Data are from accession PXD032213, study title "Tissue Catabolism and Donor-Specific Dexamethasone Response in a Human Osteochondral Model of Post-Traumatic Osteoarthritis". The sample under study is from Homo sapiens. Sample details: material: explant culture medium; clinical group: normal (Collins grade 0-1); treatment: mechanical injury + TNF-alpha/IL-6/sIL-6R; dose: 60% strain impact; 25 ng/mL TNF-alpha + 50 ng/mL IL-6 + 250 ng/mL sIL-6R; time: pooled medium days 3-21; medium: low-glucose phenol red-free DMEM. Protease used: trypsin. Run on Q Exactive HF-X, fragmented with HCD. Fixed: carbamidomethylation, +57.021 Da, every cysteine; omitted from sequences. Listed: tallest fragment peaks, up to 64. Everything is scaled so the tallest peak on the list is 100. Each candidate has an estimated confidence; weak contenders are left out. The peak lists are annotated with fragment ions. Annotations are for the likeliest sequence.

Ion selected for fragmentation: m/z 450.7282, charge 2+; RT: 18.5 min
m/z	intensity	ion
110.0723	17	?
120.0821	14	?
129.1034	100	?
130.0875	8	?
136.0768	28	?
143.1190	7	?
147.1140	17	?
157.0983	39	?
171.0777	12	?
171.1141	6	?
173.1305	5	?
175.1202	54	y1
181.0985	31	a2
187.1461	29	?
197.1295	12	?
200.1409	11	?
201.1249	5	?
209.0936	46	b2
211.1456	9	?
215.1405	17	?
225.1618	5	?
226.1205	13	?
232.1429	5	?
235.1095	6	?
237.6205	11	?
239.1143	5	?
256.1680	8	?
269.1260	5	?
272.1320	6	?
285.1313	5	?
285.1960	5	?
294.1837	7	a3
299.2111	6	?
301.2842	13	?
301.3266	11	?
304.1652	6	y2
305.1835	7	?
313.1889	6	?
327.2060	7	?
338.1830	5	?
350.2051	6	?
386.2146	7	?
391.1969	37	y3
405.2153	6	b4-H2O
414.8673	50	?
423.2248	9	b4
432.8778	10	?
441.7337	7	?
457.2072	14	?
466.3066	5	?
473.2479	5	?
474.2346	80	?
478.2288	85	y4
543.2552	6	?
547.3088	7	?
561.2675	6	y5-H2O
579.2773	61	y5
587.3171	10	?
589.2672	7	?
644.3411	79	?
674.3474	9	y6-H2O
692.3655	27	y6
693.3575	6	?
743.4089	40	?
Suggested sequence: (pyro)-QPLTSSER
Match probability: 0.99
Modified residues: cyclisation to pyroglutamate on the N-terminus
Elemental formula: C37H61N11O15
Error: +7.8 ppm
Cleavages seen: 6 of 7
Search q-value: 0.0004
Protein match: Interleukin-6 (IL6, P05231)
Residues: 45-52
Organism: Homo sapiens
Precursor neutral mass: 899.442 Da
Stretches of unproven order: Q1-P2